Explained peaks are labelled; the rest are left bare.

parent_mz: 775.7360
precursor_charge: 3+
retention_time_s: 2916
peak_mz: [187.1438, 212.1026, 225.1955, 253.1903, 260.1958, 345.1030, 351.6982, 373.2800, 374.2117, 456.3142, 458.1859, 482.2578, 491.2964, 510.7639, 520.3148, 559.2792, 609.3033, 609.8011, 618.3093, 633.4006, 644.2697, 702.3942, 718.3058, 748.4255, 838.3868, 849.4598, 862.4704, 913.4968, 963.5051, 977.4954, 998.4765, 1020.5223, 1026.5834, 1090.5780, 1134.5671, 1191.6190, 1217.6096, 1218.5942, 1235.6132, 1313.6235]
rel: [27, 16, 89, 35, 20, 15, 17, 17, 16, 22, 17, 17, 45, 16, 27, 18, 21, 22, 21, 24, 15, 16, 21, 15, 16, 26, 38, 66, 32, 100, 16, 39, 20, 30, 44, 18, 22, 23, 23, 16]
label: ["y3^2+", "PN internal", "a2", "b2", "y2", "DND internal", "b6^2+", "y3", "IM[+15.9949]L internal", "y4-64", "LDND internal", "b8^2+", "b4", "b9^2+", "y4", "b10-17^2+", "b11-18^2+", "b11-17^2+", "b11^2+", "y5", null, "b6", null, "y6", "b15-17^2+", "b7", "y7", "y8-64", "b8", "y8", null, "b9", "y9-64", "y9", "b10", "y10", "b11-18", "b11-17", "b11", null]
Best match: [+26.0157]-IITHPNFNGNTLDNDIM[+15.9949]LIK
Conf.: 85%
Mass error: +1.2 ppm
Intensity explained: 94%
From protein: Trypsin (P00761)
Residues: 78-97
Organism: Sus scrofa
Order not shown by the fragments: I1-I2, T3-H4, P5-N6, I19-K20

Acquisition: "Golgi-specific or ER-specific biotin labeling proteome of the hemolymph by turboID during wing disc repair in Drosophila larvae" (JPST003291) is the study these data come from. The sample was prepared from Drosophila melanogaster. Sample details: material: larval hemolymph; genotype: fat body Mgat2-V5-TurboID (Golgi-targeted); treatment: wing disc ablation. The protein sample was treated with trypsin for digestion. The instrument was Q Exactive, and the fragmentation method was HCD.